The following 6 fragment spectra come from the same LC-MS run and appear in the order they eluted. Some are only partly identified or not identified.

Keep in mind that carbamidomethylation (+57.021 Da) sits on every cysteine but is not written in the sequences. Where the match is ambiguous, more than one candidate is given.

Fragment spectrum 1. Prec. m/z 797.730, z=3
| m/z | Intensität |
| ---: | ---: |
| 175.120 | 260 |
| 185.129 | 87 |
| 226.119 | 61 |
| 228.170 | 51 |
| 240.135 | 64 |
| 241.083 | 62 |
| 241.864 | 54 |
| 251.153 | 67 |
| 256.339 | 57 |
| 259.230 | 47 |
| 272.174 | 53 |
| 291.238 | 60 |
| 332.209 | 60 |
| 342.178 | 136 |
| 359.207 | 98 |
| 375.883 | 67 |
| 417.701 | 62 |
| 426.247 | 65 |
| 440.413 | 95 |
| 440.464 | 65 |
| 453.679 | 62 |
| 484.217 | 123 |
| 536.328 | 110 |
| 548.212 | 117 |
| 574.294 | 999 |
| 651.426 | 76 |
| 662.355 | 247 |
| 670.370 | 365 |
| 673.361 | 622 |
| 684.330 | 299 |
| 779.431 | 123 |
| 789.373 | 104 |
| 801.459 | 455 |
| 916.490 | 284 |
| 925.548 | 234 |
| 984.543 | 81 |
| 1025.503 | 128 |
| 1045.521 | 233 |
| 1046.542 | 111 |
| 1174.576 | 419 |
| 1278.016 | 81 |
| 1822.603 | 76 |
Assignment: ERM[+15.9949]DQITAQKEEDKVGGTPSR
Posterior probability: 90%
Modifications: oxidation on M3 | Theoretical neutral mass: 2390.1496 Da
Peak annotations: 175.120 y1 | 359.207 y3 | 574.294 y6 | 673.361 y7 | 801.459 y8 | 916.490 y9 | 1045.521 y10 | 1174.576 y11 | 548.212 b4 | 342.178 y3-NH3 | 484.217 b4-CH4SO | 1025.503 b9-CH4SO | 228.170 int(KV)

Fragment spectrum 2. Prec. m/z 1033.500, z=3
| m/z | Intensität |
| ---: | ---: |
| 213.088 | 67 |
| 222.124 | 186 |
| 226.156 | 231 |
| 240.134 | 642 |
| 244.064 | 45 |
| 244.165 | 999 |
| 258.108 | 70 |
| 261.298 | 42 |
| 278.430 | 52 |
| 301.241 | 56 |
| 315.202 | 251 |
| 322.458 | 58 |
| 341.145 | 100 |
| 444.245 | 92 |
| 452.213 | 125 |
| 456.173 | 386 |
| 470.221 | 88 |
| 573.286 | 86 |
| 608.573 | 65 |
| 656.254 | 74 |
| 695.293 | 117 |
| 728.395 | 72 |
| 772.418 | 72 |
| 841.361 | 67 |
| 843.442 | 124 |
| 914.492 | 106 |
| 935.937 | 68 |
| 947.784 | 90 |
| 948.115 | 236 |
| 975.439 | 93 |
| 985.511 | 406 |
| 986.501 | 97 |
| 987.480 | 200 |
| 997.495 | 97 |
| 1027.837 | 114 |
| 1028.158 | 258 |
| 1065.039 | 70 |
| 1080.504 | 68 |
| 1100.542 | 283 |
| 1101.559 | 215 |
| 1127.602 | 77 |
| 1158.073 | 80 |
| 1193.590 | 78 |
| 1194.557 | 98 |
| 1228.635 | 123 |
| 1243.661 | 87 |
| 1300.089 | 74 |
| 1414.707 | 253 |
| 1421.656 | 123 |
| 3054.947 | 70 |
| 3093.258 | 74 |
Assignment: EKPDQDAEGKAEEKEGEKDAAAAKEEAPK
Posterior probability: 99%
Modifications: none | Theoretical neutral mass: 3097.4687 Da
Peak annotations: 244.165 y2 | 315.202 y3 | 444.245 y4 | 573.286 y5 | 772.418 y7 | 914.492 y9 | 1100.542 y11 | 1228.635 y12 | 1414.707 y14 | 1065.039 y20++ | 1158.073 y22++ | 1193.590 y23++ | 947.784 y27+++ | 470.221 b4 | 226.156 y2-H2O | 240.134 b2-H2O | 452.213 b4-H2O | 695.293 b6-H2O | 1080.504 b10-H2O | 213.088 int(PD) | 258.108 int(AEG) | 341.145 int(PDQ) | 456.173 int(PDQD) | 656.254 int(PDQDAE) | 948.115 y27+++ 13C

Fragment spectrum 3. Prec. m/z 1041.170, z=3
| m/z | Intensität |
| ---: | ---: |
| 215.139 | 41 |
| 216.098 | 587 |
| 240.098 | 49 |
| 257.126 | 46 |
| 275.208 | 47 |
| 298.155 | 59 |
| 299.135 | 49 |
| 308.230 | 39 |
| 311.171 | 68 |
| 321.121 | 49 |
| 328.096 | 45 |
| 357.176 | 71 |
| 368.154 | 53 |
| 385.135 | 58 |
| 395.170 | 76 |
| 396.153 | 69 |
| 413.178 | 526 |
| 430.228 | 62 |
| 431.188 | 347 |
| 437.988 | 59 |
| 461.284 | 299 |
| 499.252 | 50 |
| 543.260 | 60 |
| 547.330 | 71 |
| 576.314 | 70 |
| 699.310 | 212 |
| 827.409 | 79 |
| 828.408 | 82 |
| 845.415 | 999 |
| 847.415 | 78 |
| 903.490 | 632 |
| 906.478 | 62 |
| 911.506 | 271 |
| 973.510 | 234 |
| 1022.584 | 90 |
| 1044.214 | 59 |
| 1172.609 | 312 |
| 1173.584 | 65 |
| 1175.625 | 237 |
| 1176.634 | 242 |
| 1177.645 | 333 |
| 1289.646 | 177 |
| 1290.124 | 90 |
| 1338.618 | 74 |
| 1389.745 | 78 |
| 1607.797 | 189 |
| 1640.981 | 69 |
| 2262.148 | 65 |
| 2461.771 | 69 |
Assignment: NTNTINNGTQQQAQSMTTTIKPGDDWKK via the M+1 peak
Posterior probability: 45%
Runners-up: NTNTINN[+0.9840]GTQQQAQSMTTTIKPGDDWKK (25%); NTNTIN[+0.9840]NGTQQQAQSMTTTIKPGDDWKK (5%)
Peak annotations under the best match: 275.208 y2 | 461.284 y3 | 576.314 y4 | 845.415 y7 | 973.510 y8 | 1389.745 y12 | 1607.797 y14 | 216.098 b2 | 431.188 b4 | 827.409 y7-H2O | 413.178 b4-H2O | 215.139 int(TI) | 257.126 int(QQ) | 385.135 int(PGDD) | 430.228 int(TNTI) | 699.310 int(PGDDWK) | 828.408 y7-H2O 13C

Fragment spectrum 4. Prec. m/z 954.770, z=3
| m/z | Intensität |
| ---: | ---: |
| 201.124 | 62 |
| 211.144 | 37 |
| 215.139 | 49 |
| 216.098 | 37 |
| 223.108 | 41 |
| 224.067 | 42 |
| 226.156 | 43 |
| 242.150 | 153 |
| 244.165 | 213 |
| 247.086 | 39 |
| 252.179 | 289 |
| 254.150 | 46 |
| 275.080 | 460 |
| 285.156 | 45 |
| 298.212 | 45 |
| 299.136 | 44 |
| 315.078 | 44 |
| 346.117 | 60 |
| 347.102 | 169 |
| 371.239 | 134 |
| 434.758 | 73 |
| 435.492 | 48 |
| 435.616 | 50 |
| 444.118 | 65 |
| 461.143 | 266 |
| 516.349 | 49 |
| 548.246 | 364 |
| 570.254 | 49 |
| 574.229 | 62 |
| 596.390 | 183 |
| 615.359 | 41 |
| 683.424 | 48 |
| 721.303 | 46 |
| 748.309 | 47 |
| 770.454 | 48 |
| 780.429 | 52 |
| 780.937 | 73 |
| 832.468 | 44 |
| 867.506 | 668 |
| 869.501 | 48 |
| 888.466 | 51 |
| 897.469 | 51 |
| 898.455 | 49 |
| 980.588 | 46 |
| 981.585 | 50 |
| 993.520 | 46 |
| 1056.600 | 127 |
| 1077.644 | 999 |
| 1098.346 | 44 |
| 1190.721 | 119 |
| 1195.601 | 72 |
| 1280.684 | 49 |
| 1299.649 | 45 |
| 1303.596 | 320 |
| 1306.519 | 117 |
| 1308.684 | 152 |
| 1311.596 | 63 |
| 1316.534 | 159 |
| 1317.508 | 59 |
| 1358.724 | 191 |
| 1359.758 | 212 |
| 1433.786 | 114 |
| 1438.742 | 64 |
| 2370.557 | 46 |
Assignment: NCGEIFCNACSDNELPLPSSPKPVR via the M+1 peak
Posterior probability: 65%
Runners-up: NCGEIFCN[+0.9840]ACSDNELPLPSSPKPVR (20%)
Deamidation and a 13C precursor both add about 1 Da.
Peak annotations under the best match: 371.239 y3 | 596.390 y5 | 683.424 y6 | 770.454 y7 | 867.506 y8 | 980.588 y9 | 1077.644 y10 | 1190.721 y11 | 898.455 y16++ | 275.080 b2 | 461.143 b4 | 574.229 b5 | 721.303 b6 | 315.078 b3-NH3 | 444.118 b4-NH3 | 247.086 a2 | 211.144 int(LP) | 226.156 int(PK) | 346.117 int(CNA) | 347.102 int(CGE) | 981.585 y9 13C

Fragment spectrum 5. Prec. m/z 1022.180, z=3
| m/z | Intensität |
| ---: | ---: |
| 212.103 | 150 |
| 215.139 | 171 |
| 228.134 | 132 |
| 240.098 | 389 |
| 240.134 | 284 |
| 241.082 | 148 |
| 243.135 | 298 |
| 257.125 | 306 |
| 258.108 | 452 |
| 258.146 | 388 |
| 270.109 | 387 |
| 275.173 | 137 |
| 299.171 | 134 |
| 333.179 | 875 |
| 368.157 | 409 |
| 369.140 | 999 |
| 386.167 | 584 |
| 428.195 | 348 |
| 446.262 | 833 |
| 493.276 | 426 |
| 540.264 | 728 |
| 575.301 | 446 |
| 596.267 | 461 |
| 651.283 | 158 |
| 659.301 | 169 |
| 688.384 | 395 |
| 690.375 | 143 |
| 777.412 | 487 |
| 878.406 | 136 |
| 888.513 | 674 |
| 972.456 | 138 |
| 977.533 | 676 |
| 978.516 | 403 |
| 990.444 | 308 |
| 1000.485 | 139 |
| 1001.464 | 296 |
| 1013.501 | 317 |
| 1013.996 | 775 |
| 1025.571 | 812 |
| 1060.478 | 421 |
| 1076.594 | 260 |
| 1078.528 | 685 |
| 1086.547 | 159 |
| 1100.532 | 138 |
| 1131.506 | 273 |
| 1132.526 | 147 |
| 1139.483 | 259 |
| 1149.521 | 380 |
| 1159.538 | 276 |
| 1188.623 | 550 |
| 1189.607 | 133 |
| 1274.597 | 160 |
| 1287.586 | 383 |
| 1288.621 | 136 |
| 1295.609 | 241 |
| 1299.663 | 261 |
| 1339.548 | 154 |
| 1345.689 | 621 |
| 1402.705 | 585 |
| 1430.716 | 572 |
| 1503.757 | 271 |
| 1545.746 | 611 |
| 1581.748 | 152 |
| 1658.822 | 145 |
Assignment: QQHEQLNEAAQGILTGPGDVSLSTSQVQK via the M+1 peak
Posterior probability: 75%
Runners-up: QQHEQLNEAAQ[+0.9840]GILTGPGDVSLSTSQVQK (10%)
Deamidation and a 13C precursor both add about 1 Da.
Peak annotations under the best match: 275.173 y2 | 690.375 y6 | 777.412 y7 | 977.533 y9 | 1076.594 y10 | 1345.689 y13 | 1402.705 y14 | 1503.757 y15 | 257.125 b2 | 651.283 b5 | 878.406 b7 | 1149.521 b10 | 258.146 y2-NH3 | 243.135 y4-NH3++ | 240.098 b2-NH3 | 990.444 b8-NH3 | 1060.478 b9-H2O | 1131.506 b10-H2O | 659.301 b12-NH3++ | 1078.528 b21-H2O++ | 212.103 int(GPG) | 270.109 int(PGD) | 299.171 int(QGI) | 386.167 int(NEAA)

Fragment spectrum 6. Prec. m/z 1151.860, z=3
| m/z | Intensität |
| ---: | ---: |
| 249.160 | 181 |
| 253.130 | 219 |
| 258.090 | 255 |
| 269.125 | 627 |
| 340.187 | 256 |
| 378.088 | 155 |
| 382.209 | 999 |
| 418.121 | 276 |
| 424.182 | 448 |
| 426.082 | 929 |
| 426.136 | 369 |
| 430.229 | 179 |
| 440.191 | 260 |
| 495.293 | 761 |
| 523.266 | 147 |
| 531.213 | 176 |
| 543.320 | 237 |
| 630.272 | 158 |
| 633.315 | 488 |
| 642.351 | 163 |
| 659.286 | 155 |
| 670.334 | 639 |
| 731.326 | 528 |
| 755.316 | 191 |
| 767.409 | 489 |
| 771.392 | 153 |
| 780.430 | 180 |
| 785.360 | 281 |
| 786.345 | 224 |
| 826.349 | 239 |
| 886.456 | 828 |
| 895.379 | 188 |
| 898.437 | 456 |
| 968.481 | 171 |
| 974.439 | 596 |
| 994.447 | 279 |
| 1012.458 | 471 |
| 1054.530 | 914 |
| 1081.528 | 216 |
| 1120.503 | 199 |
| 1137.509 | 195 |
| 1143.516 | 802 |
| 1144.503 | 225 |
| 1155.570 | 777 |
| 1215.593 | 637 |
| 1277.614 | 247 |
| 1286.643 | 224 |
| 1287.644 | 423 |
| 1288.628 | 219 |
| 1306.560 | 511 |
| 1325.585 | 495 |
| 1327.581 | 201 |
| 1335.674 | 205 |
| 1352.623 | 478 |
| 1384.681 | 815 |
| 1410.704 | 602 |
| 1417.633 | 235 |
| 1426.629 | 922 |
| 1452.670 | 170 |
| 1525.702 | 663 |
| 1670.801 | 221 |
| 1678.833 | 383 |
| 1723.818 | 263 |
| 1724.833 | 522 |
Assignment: TLCNHEASVMYPN[+0.9840]PDPLETQTGVLDFYGQR
Posterior probability: 70%
Runners-up: TLCNHEASVMYPNPDPLETQTGVLDFYGQR via the M+1 peak (20%)
Deamidation and a 13C precursor both add about 1 Da.
Peak annotations under the best match: 523.266 y4 | 670.334 y5 | 785.360 y6 | 898.437 y7 | 1054.530 y9 | 1155.570 y10 | 1384.681 y12 | 968.481 y17++ | 755.316 b6 | 826.349 b7 | 1012.458 b9 | 1306.560 b11 | 633.315 y11-H2O++ | 895.379 b8-H2O | 994.447 b9-H2O | 340.187 int(PLE)

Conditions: The sample was prepared from Homo sapiens. Experimental condition: material: eutopic endometrial stromal cells; method: SILAC spike-in standard, Q Exactive LC-MS/MS. Protease: trypsin. Fragmentation used: HCD.